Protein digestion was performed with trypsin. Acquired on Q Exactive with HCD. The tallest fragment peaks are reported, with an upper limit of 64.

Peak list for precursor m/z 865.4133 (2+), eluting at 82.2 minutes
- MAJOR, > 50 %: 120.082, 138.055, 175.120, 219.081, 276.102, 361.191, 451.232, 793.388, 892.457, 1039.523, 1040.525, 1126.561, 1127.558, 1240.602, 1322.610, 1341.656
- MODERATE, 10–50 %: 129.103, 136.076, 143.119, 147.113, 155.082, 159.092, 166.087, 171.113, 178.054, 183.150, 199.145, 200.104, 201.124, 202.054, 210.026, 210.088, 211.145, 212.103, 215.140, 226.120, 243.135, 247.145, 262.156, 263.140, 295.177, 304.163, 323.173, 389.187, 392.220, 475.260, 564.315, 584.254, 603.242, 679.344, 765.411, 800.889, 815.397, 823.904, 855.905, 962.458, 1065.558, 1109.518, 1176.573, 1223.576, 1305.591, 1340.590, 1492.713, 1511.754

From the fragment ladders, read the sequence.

The precursor ion (m/z 865.4133, charge 2+) has a neutral mass of 1728.812 Da.

y ions, from the C-terminus, starting at water plus a proton (19.018):
y1 175.120: +156.102 = R
y2 304.163: +129.043 = E
y3 451.232: +147.069 = F
y4 564.315: +113.083 = L/I
y5 679.344: +115.029 = D
y6 793.388: +114.044 = N
y7 892.457: +99.069 = V
y8 1039.523: +147.066 = F
y9 1126.561: +87.038 = S
y10 1240.602: +114.041 = N
y11 1341.656: +101.054 = T
y13 1511.754: +170.098 = a gap that could be A + V, or G + L/I
Whole peptide (MH+) minus the last y ion: 218.07 = a gap that could be A + M(+15.99), or M + S

b series read N-terminus first; origin at a proton (1.007):
b2 219.081: +218.074 = a gap that could be A + M(+15.99), or M + S
b3 276.102: +57.021 = G
b4 389.187: +113.085 = L/I

That gives [218.074]GLTNSFVNDLFER; these steps do not settle the rest. Read L as L or I.

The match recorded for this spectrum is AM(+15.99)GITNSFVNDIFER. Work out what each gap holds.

AM(+15.99) weighs 218.073, for the gap of 218.074.
Peptide mass: 1728.814 Da (calculated).

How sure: fairly high
Ions assigned: 120.082 (imm(F)), 143.119 (internal GI-CO), 155.082 (b2-CH4SO), 171.113 (internal GI), 175.120 (y1), 212.103 (b3-CH4SO), 215.140 (internal IT), 219.081 (b2), 247.145 (internal FV), 276.102 (b3), 304.163 (y2), 361.191 (a4), 389.187 (b4), 451.232 (y3), 564.315 (y4), 679.344 (y5), 793.388 (y6), 892.457 (y7), 1039.523 (y8), 1040.525 (y8 M+1), 1126.561 (y9), 1127.558 (y9 M+1), 1223.576 (y10-NH3), 1240.602 (y10), 1341.656 (y11), 1511.754 (y13)